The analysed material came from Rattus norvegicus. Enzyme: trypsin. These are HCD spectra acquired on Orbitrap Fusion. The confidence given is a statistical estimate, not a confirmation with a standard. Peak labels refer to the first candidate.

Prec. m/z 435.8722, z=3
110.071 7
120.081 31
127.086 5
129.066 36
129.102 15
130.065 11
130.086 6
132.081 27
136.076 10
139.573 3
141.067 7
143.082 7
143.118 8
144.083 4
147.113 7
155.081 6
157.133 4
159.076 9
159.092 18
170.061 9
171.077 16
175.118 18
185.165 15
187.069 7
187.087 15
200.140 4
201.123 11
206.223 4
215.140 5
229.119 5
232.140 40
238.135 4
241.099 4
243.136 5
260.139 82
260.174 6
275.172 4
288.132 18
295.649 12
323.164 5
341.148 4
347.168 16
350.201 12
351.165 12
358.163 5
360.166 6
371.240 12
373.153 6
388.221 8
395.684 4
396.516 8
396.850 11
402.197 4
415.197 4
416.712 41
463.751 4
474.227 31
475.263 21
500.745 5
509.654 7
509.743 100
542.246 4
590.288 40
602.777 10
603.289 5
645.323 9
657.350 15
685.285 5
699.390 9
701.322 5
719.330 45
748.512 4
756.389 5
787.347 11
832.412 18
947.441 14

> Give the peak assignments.
159.076: int AD-CO, 159.092: W immonium, 175.118: y1, 187.069: int AD, 201.123: int DL-CO, 229.119: int DL, 232.140: y2, 238.135: y4 2+, 260.139: a2, 288.132: b2, 295.649: y5 2+, 347.168: y3, 351.165: y6-H2O 2+, 358.163: int DLE, 360.166: y6 2+, 373.153: int WAD, 416.712: y7 2+, 474.227: y8 2+, 475.263: y4, 500.745: y9-H2O 2+, 509.743: y9 2+, 590.288: y5, 602.777: y10 2+, 701.322: y6-H2O, 719.330: y6, 832.412: y7, 947.441: y8

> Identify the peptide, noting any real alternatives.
{"TWADLEDKDGR": 0.99}

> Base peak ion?
Peak at m/z 509.743, assigned y9 2+: the last 9 residues (ADLEDKDGR), charge 2+.

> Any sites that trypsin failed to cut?
The peptide has 1, after K8.